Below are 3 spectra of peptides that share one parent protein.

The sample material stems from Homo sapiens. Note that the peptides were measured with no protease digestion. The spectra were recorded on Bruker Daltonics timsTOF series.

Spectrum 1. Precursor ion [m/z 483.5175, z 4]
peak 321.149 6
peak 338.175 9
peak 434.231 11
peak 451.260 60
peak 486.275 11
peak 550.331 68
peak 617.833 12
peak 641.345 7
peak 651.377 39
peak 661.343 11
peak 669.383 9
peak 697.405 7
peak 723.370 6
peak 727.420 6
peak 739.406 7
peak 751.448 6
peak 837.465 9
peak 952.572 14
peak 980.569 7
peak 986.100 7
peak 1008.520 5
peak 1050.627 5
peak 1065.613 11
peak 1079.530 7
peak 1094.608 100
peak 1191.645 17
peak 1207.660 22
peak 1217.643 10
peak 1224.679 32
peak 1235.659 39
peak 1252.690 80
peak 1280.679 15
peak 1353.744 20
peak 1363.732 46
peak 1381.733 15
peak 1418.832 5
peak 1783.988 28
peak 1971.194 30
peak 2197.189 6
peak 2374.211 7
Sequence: SKRNPRQINWTVLYR, almost certain, 99%
Ion assignments: y2-NH3 at 321.149, y2 at 338.175, y3-NH3 at 434.231, y3 at 451.260, b4 at 486.275, y4 at 550.331, y5 at 651.377, y6 at 837.465, a8 at 952.572, b8 at 980.569, b9 at 1094.608, a10 at 1252.690, b10 at 1280.679, a11 at 1353.744, b11-H2O at 1363.732, b11 at 1381.733

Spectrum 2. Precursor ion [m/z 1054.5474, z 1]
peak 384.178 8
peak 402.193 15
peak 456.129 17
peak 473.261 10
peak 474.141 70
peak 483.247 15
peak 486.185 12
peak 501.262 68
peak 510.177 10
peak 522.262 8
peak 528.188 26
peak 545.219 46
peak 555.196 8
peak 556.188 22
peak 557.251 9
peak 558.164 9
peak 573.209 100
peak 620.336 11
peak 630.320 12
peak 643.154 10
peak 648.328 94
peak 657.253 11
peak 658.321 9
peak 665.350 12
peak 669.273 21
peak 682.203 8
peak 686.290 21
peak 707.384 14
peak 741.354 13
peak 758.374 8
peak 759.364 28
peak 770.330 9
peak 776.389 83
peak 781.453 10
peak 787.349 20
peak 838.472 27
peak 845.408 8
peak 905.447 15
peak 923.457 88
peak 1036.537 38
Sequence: TDGKVFQFL, almost certain, 99%
Ion assignments: b4-H2O at 384.178, b4 at 402.193, a5 at 473.261, b5-H2O at 483.247, b5 at 501.262, internal VFQF at 522.262, a6 at 620.336, b6-H2O at 630.320, b6 at 648.328, b7-H2O at 758.374, b7-NH3 at 759.364, b7 at 776.389, y6 at 781.453, y7 at 838.472, b8-H2O at 905.447, b8 at 923.457, precursor-H2O at 1036.537
Apparently also in the isolation window: DENDVITCF (1+), giving b4 at 474.141, b5 at 573.209, b6 at 686.290, b7 at 787.349

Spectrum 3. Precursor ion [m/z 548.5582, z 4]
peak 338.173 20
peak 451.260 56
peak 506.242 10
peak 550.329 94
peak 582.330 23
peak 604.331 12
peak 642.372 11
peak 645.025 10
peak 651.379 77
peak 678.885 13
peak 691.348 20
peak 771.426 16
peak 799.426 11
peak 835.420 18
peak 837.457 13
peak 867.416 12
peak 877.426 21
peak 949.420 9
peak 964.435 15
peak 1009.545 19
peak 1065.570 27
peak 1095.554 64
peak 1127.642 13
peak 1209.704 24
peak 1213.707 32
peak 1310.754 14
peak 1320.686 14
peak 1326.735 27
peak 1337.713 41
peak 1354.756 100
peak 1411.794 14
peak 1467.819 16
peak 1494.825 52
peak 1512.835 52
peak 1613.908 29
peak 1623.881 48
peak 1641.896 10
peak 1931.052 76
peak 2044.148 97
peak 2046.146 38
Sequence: FLSKRNPRQINWTVLYR, almost certain, 99%
Ion assignments: y2 at 338.173, y3 at 451.260, y4 at 550.329, y5 at 651.379, y12-H2O++ at 771.426, y6 at 837.457, b9 at 1127.642, b11-NH3 at 1337.713, b11 at 1354.756, a13 at 1613.908, b13-H2O at 1623.881, b13 at 1641.896, y15 at 1931.052, y16 at 2044.148

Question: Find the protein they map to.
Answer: Large ribosomal subunit protein eL24 (RPL24, P83731).

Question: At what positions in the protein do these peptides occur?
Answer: TDGKVFQFL (24-32), FLSKRNPRQINWTVLYR (40-56), SKRNPRQINWTVLYR (42-56).

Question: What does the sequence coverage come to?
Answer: They cover 26 of 157 residues (17%).